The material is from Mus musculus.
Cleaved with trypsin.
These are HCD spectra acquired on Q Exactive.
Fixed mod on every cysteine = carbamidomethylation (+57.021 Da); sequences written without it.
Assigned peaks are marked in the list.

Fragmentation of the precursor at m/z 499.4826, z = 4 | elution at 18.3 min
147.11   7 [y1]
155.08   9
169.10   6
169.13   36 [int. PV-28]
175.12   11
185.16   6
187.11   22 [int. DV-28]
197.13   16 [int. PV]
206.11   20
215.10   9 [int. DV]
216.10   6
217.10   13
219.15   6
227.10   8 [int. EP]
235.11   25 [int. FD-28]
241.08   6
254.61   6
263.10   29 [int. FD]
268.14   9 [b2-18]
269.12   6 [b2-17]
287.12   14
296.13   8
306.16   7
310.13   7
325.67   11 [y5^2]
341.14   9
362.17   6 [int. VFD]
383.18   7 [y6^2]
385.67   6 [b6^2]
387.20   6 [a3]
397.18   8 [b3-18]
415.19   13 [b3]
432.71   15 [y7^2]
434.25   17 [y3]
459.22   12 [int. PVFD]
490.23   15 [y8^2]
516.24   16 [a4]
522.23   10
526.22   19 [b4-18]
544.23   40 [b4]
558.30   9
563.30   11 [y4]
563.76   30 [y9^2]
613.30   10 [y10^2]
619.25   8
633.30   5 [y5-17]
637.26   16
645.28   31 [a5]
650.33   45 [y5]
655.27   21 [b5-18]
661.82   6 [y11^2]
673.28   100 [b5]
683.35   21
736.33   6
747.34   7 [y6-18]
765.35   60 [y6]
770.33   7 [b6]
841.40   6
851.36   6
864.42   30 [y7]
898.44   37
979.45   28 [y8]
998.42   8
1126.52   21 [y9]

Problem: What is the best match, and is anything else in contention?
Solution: EREEEPVFDVDSEMRK
Posterior probability: 99%

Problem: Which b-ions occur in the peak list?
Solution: b3, b4, b5 and b6.